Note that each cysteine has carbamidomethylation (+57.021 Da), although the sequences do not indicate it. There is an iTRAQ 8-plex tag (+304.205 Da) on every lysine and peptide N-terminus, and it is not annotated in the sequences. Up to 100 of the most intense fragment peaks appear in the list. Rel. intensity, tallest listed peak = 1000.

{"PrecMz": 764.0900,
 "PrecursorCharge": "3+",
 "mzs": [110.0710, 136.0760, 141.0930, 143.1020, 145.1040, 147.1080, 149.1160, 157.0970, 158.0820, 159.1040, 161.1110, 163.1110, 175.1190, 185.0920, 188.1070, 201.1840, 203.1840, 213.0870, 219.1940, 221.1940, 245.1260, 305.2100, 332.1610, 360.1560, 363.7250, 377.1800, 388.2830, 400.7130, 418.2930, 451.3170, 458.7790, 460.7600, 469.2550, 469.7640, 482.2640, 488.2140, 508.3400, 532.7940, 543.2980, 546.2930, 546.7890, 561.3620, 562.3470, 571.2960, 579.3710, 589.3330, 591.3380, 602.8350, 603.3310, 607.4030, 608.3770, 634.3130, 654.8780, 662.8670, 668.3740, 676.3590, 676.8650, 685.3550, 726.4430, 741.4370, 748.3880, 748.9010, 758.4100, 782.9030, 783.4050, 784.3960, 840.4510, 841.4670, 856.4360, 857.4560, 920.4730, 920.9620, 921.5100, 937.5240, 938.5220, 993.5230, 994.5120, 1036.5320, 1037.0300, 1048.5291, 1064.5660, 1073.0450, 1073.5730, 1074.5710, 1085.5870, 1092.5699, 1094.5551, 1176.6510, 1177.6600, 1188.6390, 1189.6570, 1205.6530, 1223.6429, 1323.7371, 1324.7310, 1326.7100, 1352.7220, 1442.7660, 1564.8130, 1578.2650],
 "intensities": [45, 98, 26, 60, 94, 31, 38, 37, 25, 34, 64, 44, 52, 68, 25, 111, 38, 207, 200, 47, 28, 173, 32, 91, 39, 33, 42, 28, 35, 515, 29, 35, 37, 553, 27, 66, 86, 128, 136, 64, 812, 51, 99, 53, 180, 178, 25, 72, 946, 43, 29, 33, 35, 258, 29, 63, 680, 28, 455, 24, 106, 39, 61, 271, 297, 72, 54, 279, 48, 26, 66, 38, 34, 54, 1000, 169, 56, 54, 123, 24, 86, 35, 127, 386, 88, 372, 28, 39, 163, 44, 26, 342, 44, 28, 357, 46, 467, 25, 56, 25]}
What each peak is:
- 451.32: y1
- 579.37: y2
- 726.44: y3
- 363.73: y3++
- 841.47: y4
- 938.52: y5
- 469.76: y5++
- 1085.59: y6
- 543.30: y6++
- 608.38: b2
- 482.26: b7++
- 1092.57: b8
- 546.79: b8++
- 1205.65: b9
- 603.33: b9++
- 1352.72: b10
- 676.87: b10++
- 1564.81: b12
- 782.90: b12++
- 856.44: b13++
- 920.47: b14++
- 561.36: y2-H2O
- 562.35: y2-NH3
- 460.76: y5-H2O++
- 784.40: y12-H2O++
- 1177.66: a9
- 1324.73: a10
- 758.41: prec-NH3+++
- 157.10: internal-PS-CO
- 185.09: internal-PS
- 213.09: internal-PD
- 245.13: internal-FP
- 360.16: internal-FPD
- 488.21: internal-PDFQ
- 305.21: whole tag
- 783.41: b12++ M+1
Peptide: FRPSGGGELFPDFQK
Estimated probability: 99%
Next best: nothing close
PTMs: only the fixed ones
Elemental formula: C92[13C]14H160N26[15N]2O28
Precursor mass error: +5.0 ppm
Explained intensity: 69%
Bond coverage: 9 of 14
Taxon: Phaeodactylum tricornutum

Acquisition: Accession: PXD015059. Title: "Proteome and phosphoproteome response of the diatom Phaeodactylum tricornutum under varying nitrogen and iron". Sample from Phaeodactylum tricornutum. Conditions of this sample: material: cells. The enzyme used for digestion was trypsin. Recorded on LTQ Orbitrap Velos.